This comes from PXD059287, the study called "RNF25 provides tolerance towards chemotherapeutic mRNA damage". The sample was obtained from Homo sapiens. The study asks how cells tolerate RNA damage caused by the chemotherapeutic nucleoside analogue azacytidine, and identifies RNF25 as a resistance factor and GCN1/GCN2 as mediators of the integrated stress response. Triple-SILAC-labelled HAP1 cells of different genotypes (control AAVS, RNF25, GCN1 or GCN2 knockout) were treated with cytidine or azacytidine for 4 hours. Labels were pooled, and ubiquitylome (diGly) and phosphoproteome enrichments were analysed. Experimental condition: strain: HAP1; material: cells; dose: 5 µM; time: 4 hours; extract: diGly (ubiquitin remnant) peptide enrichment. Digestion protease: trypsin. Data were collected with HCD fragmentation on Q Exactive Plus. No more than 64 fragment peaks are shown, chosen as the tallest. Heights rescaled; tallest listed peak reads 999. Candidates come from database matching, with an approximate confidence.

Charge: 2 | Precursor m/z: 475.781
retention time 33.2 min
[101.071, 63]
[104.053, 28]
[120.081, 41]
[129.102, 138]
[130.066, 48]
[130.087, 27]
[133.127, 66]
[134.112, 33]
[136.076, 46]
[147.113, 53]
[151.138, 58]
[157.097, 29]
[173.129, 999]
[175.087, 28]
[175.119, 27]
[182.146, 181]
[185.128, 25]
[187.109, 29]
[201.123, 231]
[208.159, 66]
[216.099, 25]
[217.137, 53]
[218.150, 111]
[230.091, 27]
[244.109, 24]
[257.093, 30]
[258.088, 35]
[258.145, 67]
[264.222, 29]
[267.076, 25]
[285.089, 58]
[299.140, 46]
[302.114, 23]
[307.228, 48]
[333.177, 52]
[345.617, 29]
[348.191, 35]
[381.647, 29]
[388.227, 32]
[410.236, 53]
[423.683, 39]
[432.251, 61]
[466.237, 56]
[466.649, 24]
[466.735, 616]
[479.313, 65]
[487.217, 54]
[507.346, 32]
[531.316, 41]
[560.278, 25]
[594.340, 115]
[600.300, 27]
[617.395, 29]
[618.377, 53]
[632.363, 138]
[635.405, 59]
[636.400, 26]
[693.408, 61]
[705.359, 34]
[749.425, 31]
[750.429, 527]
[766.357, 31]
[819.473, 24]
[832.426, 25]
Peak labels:
101.071 imm Q
129.102 int GV-CO
133.127 y1-H2O
134.112 y1-NH3
151.138 y1
157.097 int GV
173.129 a2
201.123 b2
216.099 int SQ
258.145 b3
264.222 y2
479.313 y4
594.340 y5
693.408 y6
750.429 y7
Best match: SLGVDSQIK(+4.03)
How sure: high
Other contenders: none
PTMs: a SILAC label on K9
Monoisotopic mass: 949.5382 Da
Explained intensity: 48%
Species: Homo sapiens
Order taken from the database: S1-L2, S6-Q7